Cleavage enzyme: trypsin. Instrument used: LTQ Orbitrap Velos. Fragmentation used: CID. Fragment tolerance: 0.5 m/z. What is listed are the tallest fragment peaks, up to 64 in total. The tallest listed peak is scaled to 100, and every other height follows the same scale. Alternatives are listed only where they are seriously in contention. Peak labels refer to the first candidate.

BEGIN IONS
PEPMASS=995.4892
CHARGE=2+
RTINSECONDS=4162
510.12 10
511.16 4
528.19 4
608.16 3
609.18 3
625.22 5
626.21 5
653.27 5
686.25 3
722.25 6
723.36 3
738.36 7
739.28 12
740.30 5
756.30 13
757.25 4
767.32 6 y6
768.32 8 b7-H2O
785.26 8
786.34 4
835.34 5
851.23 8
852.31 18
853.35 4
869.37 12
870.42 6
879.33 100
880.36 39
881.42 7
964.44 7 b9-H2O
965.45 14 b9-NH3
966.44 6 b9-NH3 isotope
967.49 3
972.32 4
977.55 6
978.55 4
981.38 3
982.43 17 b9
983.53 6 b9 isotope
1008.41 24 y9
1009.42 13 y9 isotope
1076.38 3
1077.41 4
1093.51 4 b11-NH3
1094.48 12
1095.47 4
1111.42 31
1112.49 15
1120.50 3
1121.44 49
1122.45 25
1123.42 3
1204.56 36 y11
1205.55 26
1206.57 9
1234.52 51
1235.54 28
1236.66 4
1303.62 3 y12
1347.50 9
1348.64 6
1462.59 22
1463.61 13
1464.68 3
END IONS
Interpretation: N(+0.98)LEDVDVPVGAIDVSQYR, 60%
Precursor neutral mass: 1988.964 Da